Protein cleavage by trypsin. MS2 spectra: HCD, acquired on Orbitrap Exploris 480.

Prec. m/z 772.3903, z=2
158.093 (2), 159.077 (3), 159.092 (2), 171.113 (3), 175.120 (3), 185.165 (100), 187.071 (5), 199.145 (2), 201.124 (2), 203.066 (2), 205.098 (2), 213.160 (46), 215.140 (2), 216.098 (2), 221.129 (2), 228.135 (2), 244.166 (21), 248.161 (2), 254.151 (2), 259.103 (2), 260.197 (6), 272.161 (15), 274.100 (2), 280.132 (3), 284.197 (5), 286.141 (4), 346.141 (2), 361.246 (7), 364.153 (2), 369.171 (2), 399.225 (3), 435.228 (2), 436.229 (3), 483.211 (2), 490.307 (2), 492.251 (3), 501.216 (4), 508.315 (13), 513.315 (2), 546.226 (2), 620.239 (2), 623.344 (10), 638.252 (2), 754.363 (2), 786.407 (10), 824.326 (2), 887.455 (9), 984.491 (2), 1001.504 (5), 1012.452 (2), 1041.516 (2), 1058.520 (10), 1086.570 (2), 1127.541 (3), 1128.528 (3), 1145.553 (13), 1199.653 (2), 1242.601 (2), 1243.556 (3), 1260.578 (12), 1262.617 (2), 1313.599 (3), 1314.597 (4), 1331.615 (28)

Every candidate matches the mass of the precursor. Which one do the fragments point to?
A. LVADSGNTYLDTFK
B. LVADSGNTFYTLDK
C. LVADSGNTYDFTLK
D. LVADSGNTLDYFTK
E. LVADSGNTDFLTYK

Answer: C

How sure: very strong
Fragment ions: 260.197 (y2), 361.246 (y3), 508.315 (y4), 623.344 (y5), 786.407 (y6), 887.455 (y7), 1001.504 (y8), 1058.520 (y9), 1145.553 (y10), 1260.578 (y11), 1331.615 (y12), 213.160 (b2), 284.197 (b3), 399.225 (b4), 490.307 (y4-18), 435.228 (y7-18^2), 492.251 (y8-18^2), 1127.541 (y10-18), 1128.528 (y10-17), 1243.556 (y11-17), 1313.599 (y12-18), 1314.597 (y12-17), 185.165 (a2), 159.077 (int. AD-28), 171.113 (int. VA), 187.071 (int. AD), 203.066 (int. DS), 215.140 (int. TL), 216.098 (int. NT), 259.103 (int. SGN), 286.141 (int. VAD), 346.141 (int. DFT-18), 364.153 (int. DFT)